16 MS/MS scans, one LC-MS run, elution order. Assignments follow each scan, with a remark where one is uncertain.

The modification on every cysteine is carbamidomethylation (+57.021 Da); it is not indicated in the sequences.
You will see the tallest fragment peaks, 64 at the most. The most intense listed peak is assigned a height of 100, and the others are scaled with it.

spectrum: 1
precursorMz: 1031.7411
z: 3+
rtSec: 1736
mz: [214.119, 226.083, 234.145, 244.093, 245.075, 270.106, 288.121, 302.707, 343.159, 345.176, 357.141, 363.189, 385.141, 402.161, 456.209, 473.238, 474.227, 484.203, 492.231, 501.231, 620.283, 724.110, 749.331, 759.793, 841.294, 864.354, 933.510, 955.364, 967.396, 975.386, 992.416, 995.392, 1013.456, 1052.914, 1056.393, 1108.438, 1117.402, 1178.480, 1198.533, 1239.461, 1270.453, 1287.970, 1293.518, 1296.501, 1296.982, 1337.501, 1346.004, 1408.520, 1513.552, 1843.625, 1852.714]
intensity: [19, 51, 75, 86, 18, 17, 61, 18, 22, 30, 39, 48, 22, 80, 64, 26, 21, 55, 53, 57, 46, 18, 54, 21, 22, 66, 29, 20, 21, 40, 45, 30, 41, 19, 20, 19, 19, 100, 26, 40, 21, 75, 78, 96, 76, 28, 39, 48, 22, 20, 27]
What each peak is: int. NV 214.119; int. EN-18 226.083; y2 234.145; int. EN 244.093; int. DE 245.075; b3-18 270.106; b3 288.121; int. ENV 343.159; y3-18 345.176; y3 363.189; b4-17 385.141; b4 402.161; a5 473.238; y4-18 474.227; b5-17 484.203; y4 492.231; b5 501.231; y5 620.283; y6 749.331; y13-18^2+ 759.793; y7 864.354; y8-17 975.386; y8 992.416; y17^2+ 995.392; y18^2+ 1052.914; y19-18^2+ 1108.438; y10 1178.480; y21^2+ 1239.461; y22-17^2+ 1287.970; y11 1293.518; y22^2+ 1296.501; y23-17^2+ 1337.501; y23^2+ 1346.004; y12 1408.520; y16 1852.714
Peptide matches:
1. SAENVNDEEDHTSQQDDGEQDEQEESK picked at isotope +1 | 0.98
Mods: none
Calculated monoisotopic mass: 3091.1882 Da
Observed mass: 3092.201 Da (M+1 peak)

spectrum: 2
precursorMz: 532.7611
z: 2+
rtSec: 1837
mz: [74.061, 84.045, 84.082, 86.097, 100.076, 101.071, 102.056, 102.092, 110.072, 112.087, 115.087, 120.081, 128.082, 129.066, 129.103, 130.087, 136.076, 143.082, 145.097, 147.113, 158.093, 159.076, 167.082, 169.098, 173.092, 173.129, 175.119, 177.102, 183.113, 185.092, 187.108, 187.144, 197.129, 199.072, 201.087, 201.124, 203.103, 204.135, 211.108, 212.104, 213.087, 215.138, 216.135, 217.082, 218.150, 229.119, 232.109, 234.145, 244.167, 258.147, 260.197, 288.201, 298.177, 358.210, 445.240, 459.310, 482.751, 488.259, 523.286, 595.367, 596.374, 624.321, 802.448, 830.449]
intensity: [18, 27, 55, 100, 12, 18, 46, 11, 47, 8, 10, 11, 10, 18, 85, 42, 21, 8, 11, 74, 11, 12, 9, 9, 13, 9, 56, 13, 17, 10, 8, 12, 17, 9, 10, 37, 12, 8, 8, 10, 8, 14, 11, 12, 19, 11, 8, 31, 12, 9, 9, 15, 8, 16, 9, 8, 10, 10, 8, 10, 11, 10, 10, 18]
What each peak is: Imm-T 74.061; Imm-E-18 84.045; Imm-K-17 84.082; Imm-L/I 86.097; Imm-Q 101.071; Imm-E 102.056; y1-18 129.103; y1-17 130.087; y1 147.113; a2 187.144; b2-18 197.129; b2 215.138; b3-64 298.177; y3 358.210; y4 445.240
Peptide matches:
1. ITM[+15.9949]QESPNK picked at isotope +1 | 0.98
Mods: oxidation on M3
Calculated monoisotopic mass: 1062.5016 Da
Observed mass: 1063.508 Da (M+1 peak)

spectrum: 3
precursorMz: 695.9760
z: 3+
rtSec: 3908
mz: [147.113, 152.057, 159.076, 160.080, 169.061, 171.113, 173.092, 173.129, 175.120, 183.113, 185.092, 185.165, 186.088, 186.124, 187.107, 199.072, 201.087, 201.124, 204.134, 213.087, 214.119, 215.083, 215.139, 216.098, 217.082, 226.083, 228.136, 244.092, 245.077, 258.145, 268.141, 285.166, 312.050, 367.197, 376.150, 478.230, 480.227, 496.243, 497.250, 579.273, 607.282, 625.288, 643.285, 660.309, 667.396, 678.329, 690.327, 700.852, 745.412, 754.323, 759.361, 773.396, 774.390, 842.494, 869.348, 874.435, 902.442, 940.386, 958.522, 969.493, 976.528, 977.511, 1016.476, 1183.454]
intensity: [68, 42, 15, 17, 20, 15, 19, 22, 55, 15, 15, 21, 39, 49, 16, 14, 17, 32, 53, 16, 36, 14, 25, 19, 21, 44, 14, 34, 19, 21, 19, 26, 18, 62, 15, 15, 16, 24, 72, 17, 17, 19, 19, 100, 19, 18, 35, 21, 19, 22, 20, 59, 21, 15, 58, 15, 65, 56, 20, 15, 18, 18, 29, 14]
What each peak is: y1 147.113; int. EA-28 173.092; int. PD-28 185.092; y2-18 186.124; y2-17 187.107; int. EA 201.087; y2 204.134; int. PD 213.087; int. EN-28 216.098; int. DE-28 217.082; int. EN-18 226.083; int. EN 244.092; int. DE 245.077; b2-17 268.141; b2 285.166; y3 367.197; int. PDY 376.150; y4-18 478.230; b4-17 480.227; y4 496.243; b4 497.250; y5-18 607.282; y5 625.288; b5-17 643.285; b5 660.309; y6 754.323; b6 773.396; y7 869.348; a7 874.435; b7 902.442; y8 940.386; b8 1016.476; y10 1183.454
Peptide matches:
1. QRPDYLENEADEEEYGK picked at isotope +1 | 0.99
Mods: none
Calculated monoisotopic mass: 2083.8971 Da
Observed mass: 2084.906 Da (M+1 peak)

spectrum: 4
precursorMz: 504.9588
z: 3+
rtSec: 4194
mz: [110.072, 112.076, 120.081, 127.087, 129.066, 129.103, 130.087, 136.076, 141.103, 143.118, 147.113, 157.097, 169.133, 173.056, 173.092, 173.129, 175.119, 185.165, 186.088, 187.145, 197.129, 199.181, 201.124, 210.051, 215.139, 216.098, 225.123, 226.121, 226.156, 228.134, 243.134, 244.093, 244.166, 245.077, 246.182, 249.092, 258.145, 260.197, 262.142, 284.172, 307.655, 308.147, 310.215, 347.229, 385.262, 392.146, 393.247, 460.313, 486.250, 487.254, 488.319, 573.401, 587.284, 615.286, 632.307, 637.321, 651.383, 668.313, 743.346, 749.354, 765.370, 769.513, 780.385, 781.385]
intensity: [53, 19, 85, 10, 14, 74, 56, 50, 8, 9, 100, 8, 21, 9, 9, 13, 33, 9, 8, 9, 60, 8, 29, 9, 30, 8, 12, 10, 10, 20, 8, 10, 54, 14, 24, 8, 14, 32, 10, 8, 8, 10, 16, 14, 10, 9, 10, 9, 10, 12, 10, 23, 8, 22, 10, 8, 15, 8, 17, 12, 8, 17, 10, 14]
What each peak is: y1-18 129.103; y1-17 130.087; y1 147.113; b2 216.098; y2 246.182; b5^2+ 308.147; int. PVL 310.215; y3 347.229; y7^2+ 385.262; y4 460.313; b4 486.250; y5 573.401; b5 615.286; b6 743.346; y7 769.513
Peptide matches:
1. NTRNEQPVLLTVK picked at isotope +1 | 0.99
Mods: none
Calculated monoisotopic mass: 1510.8467 Da
Observed mass: 1511.855 Da (M+1 peak)

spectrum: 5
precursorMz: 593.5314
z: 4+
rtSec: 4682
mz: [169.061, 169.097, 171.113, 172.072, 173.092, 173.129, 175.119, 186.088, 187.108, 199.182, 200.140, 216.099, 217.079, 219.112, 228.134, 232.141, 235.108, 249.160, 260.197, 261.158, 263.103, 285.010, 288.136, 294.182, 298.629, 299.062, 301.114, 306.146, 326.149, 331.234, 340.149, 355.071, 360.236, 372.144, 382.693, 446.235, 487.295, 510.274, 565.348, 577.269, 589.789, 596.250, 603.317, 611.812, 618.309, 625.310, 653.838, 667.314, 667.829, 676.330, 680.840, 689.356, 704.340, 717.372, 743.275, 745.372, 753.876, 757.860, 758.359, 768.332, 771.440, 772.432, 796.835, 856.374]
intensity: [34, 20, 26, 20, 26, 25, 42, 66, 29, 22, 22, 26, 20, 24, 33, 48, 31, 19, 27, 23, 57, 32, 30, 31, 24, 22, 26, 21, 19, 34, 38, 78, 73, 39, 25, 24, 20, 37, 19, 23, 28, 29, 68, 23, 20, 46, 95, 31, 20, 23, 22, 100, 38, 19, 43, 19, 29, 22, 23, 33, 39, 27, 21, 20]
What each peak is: a2 235.108; b2 263.103; y3 360.236; y8^2+ 510.274; b5 577.269; y9^2+ 603.317; y10^2+ 653.838; y11-17^2+ 680.840; y11^2+ 689.356; y6-18 717.372; y12^2+ 753.876
Peptide matches:
1. FDVNTGNDEATWQRPYDGRK picked at isotope +2 | 0.90
Mods: none
Calculated monoisotopic mass: 2368.0832 Da
Observed mass: 2370.096 Da (M+2 peak)

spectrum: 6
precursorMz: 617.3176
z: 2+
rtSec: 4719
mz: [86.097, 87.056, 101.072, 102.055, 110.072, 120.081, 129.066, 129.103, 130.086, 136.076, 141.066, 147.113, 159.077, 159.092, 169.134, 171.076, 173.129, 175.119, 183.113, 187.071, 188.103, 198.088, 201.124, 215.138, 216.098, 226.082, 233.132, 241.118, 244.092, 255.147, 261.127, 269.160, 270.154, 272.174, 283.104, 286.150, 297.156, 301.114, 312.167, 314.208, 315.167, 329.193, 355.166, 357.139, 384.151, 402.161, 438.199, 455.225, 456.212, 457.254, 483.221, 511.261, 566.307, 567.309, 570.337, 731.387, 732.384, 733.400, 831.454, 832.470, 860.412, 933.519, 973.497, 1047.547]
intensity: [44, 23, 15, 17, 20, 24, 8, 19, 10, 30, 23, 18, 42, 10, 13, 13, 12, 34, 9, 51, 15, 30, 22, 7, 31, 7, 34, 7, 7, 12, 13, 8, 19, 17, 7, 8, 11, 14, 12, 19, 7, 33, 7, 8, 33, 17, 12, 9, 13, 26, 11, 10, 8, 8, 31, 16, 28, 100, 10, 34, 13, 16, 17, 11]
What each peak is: none
Peptide matches: no reliable match
Observed mass: 1232.621 Da

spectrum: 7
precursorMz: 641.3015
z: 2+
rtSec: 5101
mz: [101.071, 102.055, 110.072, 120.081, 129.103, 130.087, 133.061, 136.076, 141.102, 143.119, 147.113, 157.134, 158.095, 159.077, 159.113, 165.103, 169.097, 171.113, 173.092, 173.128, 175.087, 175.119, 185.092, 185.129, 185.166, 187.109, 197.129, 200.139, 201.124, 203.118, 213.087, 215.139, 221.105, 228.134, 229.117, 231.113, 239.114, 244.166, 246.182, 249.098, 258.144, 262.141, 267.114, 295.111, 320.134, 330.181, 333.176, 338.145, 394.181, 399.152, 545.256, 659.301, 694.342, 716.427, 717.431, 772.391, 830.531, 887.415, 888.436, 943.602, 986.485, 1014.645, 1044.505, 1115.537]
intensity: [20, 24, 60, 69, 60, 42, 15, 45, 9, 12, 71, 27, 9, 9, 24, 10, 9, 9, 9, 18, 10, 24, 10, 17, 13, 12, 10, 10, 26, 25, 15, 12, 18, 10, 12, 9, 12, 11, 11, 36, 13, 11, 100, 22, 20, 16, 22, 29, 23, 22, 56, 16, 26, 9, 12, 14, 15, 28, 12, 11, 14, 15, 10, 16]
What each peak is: Imm-F 120.081; y1-18 129.103; y1-17 130.087; y1 147.113; b2-64 231.113; y2 262.141; a2 267.114; b2 295.111; b3-64 330.181; y3 333.176; b3 394.181; int. PDAD 399.152; y5 545.256; y6 659.301; y7 772.391; y8 887.415; y9 986.485; y10-18 1115.537
Peptide matches:
1. M[+15.9949]FVDLNPDADK picked at isotope +1 | 0.99
Mods: oxidation on M1
Calculated monoisotopic mass: 1279.5755 Da
Observed mass: 1280.588 Da (M+1 peak)

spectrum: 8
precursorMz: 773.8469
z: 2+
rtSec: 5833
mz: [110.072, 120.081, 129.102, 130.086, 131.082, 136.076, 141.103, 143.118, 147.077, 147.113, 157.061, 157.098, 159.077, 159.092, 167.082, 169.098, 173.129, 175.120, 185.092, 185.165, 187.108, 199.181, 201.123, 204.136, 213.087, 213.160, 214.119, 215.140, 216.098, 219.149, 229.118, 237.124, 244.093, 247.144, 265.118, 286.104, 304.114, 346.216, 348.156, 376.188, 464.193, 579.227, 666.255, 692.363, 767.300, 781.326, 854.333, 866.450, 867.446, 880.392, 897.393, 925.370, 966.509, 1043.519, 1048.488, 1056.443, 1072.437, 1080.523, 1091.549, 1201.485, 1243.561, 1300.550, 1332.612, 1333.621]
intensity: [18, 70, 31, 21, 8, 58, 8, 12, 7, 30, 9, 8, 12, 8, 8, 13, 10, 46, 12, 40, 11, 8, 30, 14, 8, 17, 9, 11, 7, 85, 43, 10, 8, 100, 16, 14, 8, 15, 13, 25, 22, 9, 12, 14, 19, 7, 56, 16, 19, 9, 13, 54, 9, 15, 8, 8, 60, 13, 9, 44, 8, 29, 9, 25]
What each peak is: Imm-F 120.081; int. AS-28 131.082; int. AS 159.077; y1 175.120; int. VE-28 201.123; a2 219.149; int. VE 229.118; b2 247.144; int. TSD-18 286.104; int. TSD 304.114; b3 346.216; int. EFA 348.156; int. FVE 376.188; y3 464.193; y4 579.227; y5 666.255; y6 767.300; y7 854.333; y8 925.370; y9 1072.437; y10 1201.485; y11 1300.550
Peptide matches:
1. VFVEFASTSDCQ[+0.9840]R | 0.99
Mods: deamidation on Q12
Calculated monoisotopic mass: 1545.6770 Da
Observed mass: 1545.679 Da

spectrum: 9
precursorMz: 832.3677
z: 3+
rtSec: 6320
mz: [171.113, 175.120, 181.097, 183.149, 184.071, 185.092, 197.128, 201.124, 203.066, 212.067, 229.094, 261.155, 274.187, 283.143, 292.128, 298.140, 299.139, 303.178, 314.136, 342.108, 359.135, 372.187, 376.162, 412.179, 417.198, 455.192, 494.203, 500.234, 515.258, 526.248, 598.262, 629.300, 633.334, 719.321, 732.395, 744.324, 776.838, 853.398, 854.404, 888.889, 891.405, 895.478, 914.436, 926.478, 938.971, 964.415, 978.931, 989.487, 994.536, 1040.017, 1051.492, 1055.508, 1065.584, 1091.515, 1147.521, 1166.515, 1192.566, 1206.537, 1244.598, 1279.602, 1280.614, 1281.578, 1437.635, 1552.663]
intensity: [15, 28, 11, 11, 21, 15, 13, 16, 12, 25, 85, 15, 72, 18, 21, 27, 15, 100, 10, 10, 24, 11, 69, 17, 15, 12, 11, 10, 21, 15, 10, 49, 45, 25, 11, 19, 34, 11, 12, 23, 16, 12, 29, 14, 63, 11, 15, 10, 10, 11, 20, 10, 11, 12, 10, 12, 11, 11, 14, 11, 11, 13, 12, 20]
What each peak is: int. GI 171.113; y1 175.120; b2-17 212.067; b2 229.094; int. YQ 292.128; y2 303.178; b3-17 359.135; b3 376.162; int. YYQ 455.192; y4 515.258; y9^2+ 526.248; y5 629.300; y13^2+ 719.321; y6 744.324; y14^2+ 776.838; y16-17^2+ 888.889; y8 914.436; y17^2+ 978.931; y9 1051.492; y10 1166.515; y13 1437.635; y14 1552.663
Peptide matches:
1. NNFYYQLN[+0.9840]GVDDHGIDNPDQR | 0.99
Mods: deamidation on N8
Calculated monoisotopic mass: 2494.0785 Da
Observed mass: 2494.081 Da

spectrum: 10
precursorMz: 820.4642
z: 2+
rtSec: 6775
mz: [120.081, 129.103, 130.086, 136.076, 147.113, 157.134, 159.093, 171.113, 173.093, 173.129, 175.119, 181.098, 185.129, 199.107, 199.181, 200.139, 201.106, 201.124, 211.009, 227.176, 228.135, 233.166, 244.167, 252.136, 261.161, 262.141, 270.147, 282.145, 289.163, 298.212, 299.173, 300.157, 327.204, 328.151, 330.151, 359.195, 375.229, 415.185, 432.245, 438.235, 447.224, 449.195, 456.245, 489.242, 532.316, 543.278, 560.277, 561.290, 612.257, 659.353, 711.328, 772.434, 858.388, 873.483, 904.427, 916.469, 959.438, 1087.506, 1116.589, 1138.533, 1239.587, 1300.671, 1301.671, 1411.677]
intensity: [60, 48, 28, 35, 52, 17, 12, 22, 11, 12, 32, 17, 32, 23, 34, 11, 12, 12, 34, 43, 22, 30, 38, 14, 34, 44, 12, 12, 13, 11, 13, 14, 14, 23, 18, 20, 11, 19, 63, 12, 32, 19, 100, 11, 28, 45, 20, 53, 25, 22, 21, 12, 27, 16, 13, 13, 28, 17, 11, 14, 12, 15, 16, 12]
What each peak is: y1 175.119; a2 199.181; b2 227.176; y2 289.163; y4 489.242; y5 560.277; y6 659.353; y7 772.434; y8 873.483; y12 1300.671; y12 13C 1301.671
Peptide matches:
1. LLINANQTIVAAENR | 0.90
Mods: none
Calculated monoisotopic mass: 1638.9053 Da
Observed mass: 1638.914 Da

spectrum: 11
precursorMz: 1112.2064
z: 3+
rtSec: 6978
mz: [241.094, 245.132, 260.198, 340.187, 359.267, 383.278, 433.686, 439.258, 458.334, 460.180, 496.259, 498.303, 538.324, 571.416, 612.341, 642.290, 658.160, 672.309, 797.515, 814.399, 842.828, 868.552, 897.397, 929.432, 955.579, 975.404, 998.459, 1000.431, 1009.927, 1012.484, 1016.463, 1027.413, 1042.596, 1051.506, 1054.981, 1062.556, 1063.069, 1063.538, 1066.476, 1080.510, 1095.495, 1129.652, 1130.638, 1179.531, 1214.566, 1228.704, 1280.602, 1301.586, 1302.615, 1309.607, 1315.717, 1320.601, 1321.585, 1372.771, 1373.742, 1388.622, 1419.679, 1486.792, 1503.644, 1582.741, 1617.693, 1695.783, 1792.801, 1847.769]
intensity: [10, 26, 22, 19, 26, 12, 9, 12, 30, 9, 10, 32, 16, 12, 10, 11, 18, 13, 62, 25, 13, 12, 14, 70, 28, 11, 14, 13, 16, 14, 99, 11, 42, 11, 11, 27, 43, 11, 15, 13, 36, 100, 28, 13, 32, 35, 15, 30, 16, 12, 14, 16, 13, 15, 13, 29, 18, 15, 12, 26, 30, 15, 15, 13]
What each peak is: y2 260.198; int. PEI 340.187; y3 359.267; b3 383.278; int. PEIV 439.258; y4 458.334; b4 498.303; int. PEIVV 538.324; y5 571.416; b5 612.341; b12-18^2+ 642.290; y7 797.515; b7 814.399; y8 868.552; b8 929.432; y9 955.579; b9-18 998.459; b19^2+ 1009.927; b9 1016.463; y10 1042.596; y21-18^2+ 1051.506; b10-18 1095.495; y11 1129.652; b11 1214.566; y12 1228.704; b12 1301.586; y26-17^2+ 1309.607; y14 1372.771; b13 1388.622; y15 1486.792; b15 1617.693; b17 1847.769
Peptide matches:
1. RLLDNSDDSPTSSNDTENGSVSSSAPEIVVIK picked at isotope +1 | 0.99
Mods: none
Calculated monoisotopic mass: 3332.5856 Da
Observed mass: 3333.597 Da (M+1 peak)

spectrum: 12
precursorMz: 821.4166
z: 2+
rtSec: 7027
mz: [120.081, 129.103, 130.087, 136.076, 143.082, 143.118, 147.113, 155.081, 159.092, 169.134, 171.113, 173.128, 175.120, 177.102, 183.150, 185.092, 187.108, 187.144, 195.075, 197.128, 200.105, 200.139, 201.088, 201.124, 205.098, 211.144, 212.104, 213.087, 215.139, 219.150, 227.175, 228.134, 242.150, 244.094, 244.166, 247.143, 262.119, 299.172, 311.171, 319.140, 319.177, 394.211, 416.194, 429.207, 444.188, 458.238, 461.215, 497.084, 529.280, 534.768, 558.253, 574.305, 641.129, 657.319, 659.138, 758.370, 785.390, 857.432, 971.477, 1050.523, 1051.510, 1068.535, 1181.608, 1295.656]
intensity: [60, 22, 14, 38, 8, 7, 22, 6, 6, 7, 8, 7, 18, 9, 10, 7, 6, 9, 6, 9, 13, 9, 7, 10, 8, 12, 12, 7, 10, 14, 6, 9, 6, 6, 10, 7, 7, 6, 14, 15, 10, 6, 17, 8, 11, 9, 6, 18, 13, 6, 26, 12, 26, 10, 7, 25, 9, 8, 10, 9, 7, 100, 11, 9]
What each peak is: Imm-F 120.081; y1-18 129.103; y1-17 130.087; b2 143.082; y1 147.113; int. VT-28 173.128; int. GF-28 177.102; int. LP-28 183.150; y2-17 187.108; b3 200.105; int. NL-28 200.139; int. VT 201.124; int. GF 205.098; int. LP 211.144; int. PN 212.104; int. NL 228.134; int. FN 262.119; int. PNV 311.171; int. GFN 319.140; y4 429.207; b5-17 444.188; b5 461.215; y10^2+ 534.768; y5 558.253; b6 574.305; y6 657.319; y7 758.370; b8 785.390; y8 857.432; y9 971.477; y10-18 1050.523; y10-17 1051.510; y10 1068.535; y11 1181.608; y12 1295.656
Peptide matches:
1. AAGFNLPNVTVED[-18.0106]QGK | 0.85
Mods: dehydration on D13
Calculated monoisotopic mass: 1640.8158 Da
Observed mass: 1640.819 Da

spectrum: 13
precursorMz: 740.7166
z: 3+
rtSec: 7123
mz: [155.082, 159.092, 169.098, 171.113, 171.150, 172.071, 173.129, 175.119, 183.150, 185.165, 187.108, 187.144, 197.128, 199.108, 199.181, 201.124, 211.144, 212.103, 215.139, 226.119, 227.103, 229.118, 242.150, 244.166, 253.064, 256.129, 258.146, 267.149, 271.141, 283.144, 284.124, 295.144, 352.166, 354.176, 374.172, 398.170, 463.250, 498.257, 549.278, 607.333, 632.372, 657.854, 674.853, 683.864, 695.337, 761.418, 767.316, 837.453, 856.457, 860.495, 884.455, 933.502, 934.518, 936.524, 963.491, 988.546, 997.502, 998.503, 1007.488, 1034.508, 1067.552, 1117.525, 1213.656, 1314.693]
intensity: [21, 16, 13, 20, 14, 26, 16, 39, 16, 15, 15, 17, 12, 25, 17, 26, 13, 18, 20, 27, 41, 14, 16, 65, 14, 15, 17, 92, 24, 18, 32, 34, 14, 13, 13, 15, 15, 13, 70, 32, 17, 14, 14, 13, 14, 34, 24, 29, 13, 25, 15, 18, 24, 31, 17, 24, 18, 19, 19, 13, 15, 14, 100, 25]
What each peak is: int. TGP 256.129; a2 267.149; int. GPE 284.124; b2 295.144; b3 352.166; int. PQQ 354.176; int. PEGLT 498.257; y10^2+ 607.333; y5 632.372; y11^2+ 657.854; y6 761.418; y7 860.495; y16^2+ 884.455; y18^2+ 963.491; y8 988.546; b10 1007.488; y10 1213.656; y11 1314.693
Peptide matches:
1. FFGTGPEGLTPQQVETLRN[+0.9840]K | 0.85
Mods: deamidation on N19
Calculated monoisotopic mass: 2219.1222 Da
Observed mass: 2219.128 Da

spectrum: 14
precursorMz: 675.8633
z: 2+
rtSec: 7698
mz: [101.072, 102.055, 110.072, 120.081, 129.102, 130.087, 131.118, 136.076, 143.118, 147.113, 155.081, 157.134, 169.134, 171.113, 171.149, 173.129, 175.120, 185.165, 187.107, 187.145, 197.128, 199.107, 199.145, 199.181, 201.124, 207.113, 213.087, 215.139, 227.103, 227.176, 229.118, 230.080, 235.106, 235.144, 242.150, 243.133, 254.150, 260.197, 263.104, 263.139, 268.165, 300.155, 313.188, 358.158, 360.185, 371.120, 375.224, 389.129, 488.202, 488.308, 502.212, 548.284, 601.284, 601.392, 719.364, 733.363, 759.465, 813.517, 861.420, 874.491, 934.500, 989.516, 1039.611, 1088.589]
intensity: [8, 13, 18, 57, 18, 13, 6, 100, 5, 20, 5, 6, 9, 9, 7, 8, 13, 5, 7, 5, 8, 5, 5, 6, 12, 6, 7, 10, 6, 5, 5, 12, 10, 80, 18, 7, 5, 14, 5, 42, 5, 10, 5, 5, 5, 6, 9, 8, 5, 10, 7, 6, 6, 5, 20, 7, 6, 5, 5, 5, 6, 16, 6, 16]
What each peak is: y1-18 129.102; y1-17 130.087; Imm-Y 136.076; y1 147.113; int. IL-28 199.181; int. LD-28 201.124; int. IL 227.176; int. LD 229.118; a2 235.144; y2 260.197; b2 263.139; y3 375.224; int. DDSA 389.129; y4 488.308; y5 601.392; y7 759.465; y8 874.491; y9 989.516; y10 1088.589
Peptide matches:
1. VYVDDSAILDLK | 0.99
Mods: none
Calculated monoisotopic mass: 1349.7078 Da
Observed mass: 1349.712 Da

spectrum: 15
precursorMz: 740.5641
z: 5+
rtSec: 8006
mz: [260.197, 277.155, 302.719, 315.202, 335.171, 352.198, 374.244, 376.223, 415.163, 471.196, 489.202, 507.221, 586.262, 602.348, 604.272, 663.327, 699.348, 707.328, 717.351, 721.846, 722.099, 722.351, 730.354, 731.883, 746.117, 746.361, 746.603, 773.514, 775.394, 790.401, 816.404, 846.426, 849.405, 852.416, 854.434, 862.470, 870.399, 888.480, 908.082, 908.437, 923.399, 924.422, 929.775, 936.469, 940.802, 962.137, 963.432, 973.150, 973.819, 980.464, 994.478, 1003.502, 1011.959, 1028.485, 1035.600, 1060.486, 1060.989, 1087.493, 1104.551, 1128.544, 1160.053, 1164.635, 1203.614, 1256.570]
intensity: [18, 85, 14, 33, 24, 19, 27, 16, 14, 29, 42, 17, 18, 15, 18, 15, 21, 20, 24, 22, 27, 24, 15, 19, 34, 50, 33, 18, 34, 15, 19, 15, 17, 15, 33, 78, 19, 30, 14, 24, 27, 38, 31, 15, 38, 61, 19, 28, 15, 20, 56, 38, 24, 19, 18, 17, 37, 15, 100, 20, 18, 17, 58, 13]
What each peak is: y2 260.197; y3 374.244; b6-18 489.202; b6 507.221; b7-18 586.262; y5 602.348; b7 604.272; int. PPPSFH 663.327; b8-18 699.348; b8 717.351; y18^3+ 722.351; y13^2+ 816.404; y7 862.470; y24^3+ 929.775; y25^3+ 962.137; y26^3+ 994.478; y20^2+ 1160.053
Peptide matches:
1. TGGFGSPLPPPSFHGPSDLM[+15.9949]AHRPTYDPYLDNLK picked at isotope +1 | 0.80
2. TGGFGSPLPPPSFHGP[+15.9949]SDLMAHRPTYDPYLDNLK picked at isotope +1 | 0.05
Same sequence; the site is what is uncertain.
Observed mass: 3697.784 Da (M+1 peak)

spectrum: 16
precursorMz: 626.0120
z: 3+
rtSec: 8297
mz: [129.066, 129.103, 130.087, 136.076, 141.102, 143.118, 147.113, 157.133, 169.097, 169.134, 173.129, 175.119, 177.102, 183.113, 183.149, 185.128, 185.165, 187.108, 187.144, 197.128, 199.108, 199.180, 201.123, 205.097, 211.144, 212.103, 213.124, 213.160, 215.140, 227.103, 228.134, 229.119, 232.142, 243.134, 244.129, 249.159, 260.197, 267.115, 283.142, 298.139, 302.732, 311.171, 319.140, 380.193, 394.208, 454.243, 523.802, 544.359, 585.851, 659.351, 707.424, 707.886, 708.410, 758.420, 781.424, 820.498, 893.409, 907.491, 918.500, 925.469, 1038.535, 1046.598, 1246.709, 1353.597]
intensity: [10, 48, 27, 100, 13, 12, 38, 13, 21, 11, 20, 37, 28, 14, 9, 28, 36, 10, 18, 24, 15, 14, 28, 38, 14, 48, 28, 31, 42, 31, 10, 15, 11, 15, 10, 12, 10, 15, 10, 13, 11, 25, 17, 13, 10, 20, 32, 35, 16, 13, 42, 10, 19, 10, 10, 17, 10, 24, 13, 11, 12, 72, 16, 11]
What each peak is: y1-18 129.103; y1-17 130.087; Imm-Y 136.076; y1 147.113; a2 177.102; b2 205.097; int. PNV 311.171; b3 319.140; y9^2+ 523.802; y5 544.359; y6 707.424; y7 820.498; y9 1046.598; y11 1246.709
Peptide matches:
1. FGNPNVSLPEIYGALRK picked at isotope +1 | 0.98
Mods: none
Calculated monoisotopic mass: 1874.0050 Da
Observed mass: 1875.014 Da (M+1 peak)

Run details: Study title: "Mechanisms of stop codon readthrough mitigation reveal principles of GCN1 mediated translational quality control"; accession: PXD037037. The study covers Caenorhabditis elegans and Homo sapiens. Digestion: trypsin. Peptides were fragmented with HCD and the spectra were recorded on Q Exactive HF.